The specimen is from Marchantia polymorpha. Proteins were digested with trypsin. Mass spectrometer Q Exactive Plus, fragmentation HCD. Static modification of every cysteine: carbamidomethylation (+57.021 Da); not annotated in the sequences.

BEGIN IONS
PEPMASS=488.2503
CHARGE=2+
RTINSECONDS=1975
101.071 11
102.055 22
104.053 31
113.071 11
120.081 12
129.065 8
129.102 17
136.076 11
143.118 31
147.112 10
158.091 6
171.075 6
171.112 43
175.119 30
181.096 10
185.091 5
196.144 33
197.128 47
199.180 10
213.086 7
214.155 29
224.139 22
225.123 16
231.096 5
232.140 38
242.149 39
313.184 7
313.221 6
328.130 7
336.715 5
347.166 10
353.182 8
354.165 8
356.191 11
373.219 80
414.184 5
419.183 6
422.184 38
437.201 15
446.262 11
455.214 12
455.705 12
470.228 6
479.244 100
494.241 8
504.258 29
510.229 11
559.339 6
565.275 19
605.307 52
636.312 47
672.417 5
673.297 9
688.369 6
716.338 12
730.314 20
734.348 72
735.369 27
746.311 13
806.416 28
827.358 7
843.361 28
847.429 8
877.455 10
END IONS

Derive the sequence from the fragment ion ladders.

Precursor: m/z 488.2503; charge: 2+; neutral mass: 974.486 Da.

y ions read from the C-terminal end; the starting point is water plus a proton (19.018):
y1 175.119: +156.101 = R
y3 373.219: +198.100 = a gap that could be P + T
y4 504.258: +131.039 = M
y5 605.307: +101.049 = T
y6 734.348: +129.041 = E
y7 847.429: +113.081 = L/I
Going from the last y ion to the whole peptide (MH+): 128.06 = Q

The steps fix QLETM<198.100>R, where a mass stands for residues that they leave open. L stands for leucine or isoleucine, which have the same mass.

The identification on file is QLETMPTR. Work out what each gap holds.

The gap of 198.100 is PT, calculated 198.100.
Its calculated mass is 974.486 Da, and the precursor gives 974.486.

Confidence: confident
Fragment matches:
175.12 → y1+
373.22 → y3+
504.26 → y4+
605.31 → y5+
734.35 → y6+
847.43 → y7+
242.15 → b2+
158.09 → y1-NH3+
356.19 → y3-NH3+
716.34 → y6-H2O+
224.14 → b2-H2O+
225.12 → b2-NH3+
353.18 → b3-H2O+
354.17 → b3-NH3+
455.21 → b4-NH3+
101.07 → a1+
214.16 → a2+
479.24 → p-H2O++
213.09 → internal ET-H2O
231.10 → internal ET
102.06 → imm E
104.05 → imm M
Probable second peptide in the scan: VAAVAATMSR (2+), giving b2+ 171.11, y4+ 494.24, y5+ 565.28, y6+ 636.31, y8+ 806.42, y9+ 877.46